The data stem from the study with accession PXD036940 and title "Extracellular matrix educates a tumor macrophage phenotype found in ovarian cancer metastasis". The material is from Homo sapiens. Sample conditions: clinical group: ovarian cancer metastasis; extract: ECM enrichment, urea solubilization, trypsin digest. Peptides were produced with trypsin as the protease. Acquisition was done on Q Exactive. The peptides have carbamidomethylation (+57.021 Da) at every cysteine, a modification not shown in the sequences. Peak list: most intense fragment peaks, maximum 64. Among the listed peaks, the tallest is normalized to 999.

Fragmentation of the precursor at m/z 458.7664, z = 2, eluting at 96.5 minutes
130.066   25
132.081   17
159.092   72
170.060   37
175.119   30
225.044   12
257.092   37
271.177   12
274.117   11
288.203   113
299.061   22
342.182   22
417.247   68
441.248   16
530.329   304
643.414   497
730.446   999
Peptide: WSLLELR (very strong, 99%)
PTMs: none | Molecular formula: C43H69N11O11 | Monoisotopic mass: 915.5178 Da | Bond coverage: 6 of 6 | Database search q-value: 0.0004 | From protein: Band 3 anion transport protein (SLC4A1, P02730) | Position in protein: 105-111 | Termini: one end was not made by the enzyme | Order not shown by the fragments: none
Fragment ions:
ion	m/z
immonium W	159.09
y1	175.12
y2-NH3	271.18
b2	274.12
y2	288.20
y3	417.25
y4	530.33
y5	643.41
y6	730.45